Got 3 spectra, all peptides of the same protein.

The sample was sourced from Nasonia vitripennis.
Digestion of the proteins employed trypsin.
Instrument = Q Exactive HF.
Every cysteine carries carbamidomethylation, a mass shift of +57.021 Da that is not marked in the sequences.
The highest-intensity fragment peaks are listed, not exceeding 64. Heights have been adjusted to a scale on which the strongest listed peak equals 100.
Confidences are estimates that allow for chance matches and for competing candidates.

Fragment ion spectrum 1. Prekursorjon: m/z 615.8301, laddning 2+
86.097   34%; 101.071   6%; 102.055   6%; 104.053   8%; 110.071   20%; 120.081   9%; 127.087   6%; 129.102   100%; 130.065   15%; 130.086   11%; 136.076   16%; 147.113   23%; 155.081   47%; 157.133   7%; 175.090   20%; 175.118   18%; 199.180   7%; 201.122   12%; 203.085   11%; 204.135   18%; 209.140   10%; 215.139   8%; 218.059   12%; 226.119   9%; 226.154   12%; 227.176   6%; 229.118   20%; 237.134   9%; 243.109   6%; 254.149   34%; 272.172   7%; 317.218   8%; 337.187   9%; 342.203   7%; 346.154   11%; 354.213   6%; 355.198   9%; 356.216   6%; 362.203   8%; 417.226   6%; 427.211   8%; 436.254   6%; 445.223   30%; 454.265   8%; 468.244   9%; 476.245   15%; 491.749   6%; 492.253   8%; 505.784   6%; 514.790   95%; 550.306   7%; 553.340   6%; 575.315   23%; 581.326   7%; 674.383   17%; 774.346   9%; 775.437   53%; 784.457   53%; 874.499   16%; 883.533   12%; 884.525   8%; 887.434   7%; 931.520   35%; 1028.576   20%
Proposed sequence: MAPGVTVVNSQK, probability 0.99
Peak identities:
m/z 147.113: y1
m/z 362.203: y3
m/z 476.245: y4
m/z 575.315: y5
m/z 674.383: y6
m/z 775.437: y7
m/z 874.499: y8
m/z 931.520: y9
m/z 1028.576: y10
m/z 514.790: y10²⁺
m/z 550.306: y11²⁺
m/z 203.085: b2
m/z 129.102: y1-H2O
m/z 130.086: y1-NH3
m/z 505.784: y10-H2O²⁺
m/z 175.090: a2
m/z 226.119: internal APG
m/z 254.149: internal PGV
m/z 355.198: internal PGVT
m/z 454.265: internal PGVTV
m/z 101.071: imm(Q)
m/z 104.053: imm(M)

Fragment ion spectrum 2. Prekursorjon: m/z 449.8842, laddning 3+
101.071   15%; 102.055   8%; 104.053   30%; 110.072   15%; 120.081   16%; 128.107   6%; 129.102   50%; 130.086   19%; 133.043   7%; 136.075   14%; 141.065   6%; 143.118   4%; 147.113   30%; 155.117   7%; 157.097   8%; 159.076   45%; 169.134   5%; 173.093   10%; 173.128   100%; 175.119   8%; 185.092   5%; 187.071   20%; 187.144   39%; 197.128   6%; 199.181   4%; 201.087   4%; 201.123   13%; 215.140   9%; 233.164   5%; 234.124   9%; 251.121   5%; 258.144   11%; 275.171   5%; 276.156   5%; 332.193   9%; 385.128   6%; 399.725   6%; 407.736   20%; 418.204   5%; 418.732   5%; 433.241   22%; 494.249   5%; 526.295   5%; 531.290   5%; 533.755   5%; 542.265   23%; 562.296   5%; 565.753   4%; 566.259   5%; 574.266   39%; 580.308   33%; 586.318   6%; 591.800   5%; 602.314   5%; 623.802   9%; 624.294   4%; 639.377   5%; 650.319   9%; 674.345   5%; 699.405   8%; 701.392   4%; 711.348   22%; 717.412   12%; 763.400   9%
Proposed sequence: TVCSHIENM[+15.9949]LK, probability 0.99
Peak identities:
m/z 147.113: y1
m/z 650.319: y5
m/z 763.400: y6
m/z 494.249: y8²⁺
m/z 574.266: y9²⁺
m/z 623.802: y10²⁺
m/z 201.123: b2
m/z 129.102: y1-H2O
m/z 130.086: y1-NH3
m/z 586.318: y5-CH4SO
m/z 699.405: y6-CH4SO
m/z 542.265: y9-CH4SO²⁺
m/z 565.753: y9-NH3²⁺
m/z 591.800: y10-CH4SO²⁺
m/z 173.128: a2
m/z 385.128: internal CSH
m/z 102.055: imm(E)
m/z 104.053: imm(M)
m/z 110.072: imm(H)
m/z 133.043: imm(C(cam))
m/z 566.259: y9-NH3²⁺ 13C
Looks chimeric with: DAMFTGQK/2 at m/z 449.21, with b2 187.071, y2 275.171, y3 332.193, y4 433.241, y5 580.308, y6 711.348

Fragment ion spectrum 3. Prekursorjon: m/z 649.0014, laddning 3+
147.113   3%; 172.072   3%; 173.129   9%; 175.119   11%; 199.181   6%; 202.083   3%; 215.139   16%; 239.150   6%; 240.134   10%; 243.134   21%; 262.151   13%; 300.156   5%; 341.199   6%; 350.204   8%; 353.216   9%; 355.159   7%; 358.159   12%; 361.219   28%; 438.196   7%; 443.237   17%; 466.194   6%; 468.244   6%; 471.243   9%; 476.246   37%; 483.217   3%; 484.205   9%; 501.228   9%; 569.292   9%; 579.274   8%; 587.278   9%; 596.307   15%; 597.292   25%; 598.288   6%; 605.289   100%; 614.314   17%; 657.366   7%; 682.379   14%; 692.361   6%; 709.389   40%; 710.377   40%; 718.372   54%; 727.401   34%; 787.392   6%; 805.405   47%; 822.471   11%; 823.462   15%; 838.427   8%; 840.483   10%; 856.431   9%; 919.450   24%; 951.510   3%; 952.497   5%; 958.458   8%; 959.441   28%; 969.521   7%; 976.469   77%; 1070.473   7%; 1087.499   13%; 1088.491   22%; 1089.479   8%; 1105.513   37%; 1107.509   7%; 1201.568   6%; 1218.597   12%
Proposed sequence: QKDELILEGNSLEDVSR, probability 0.99
Peak identities:
m/z 175.119: y1
m/z 262.151: y2
m/z 361.219: y3
m/z 476.246: y4
m/z 605.289: y5
m/z 718.372: y6
m/z 805.405: y7
m/z 919.450: y8
m/z 976.469: y9
m/z 1105.513: y10
m/z 1218.597: y11
m/z 501.228: b4
m/z 614.314: b5
m/z 727.401: b6
m/z 840.483: b7
m/z 969.521: b8
m/z 587.278: y5-H2O
m/z 958.458: y9-H2O
m/z 959.441: y9-NH3
m/z 1087.499: y10-H2O
m/z 1088.491: y10-NH3
m/z 1201.568: y11-NH3
m/z 239.150: b2-H2O
m/z 240.134: b2-NH3
m/z 355.159: b3-NH3
m/z 483.217: b4-H2O
m/z 484.205: b4-NH3
m/z 596.307: b5-H2O
m/z 597.292: b5-NH3
m/z 709.389: b6-H2O
m/z 710.377: b6-NH3
m/z 822.471: b7-H2O
m/z 823.462: b7-NH3
m/z 951.510: b8-H2O
m/z 952.497: b8-NH3
m/z 172.072: internal GN
m/z 202.083: internal NS
m/z 215.139: internal EL-CO
m/z 243.134: internal EL
m/z 300.156: internal LEG
m/z 358.159: internal DEL
m/z 471.243: internal DELI

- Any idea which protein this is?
  Large ribosomal subunit protein uL6 (A0A7M7TBN8).

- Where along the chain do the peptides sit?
  TVCSHIENMLK (70-80), MAPGVTVVNSQK (126-137), QKDELILEGNSLEDVSR (138-154).

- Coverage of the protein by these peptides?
  They account for 40 of the protein's 190 residues (21%).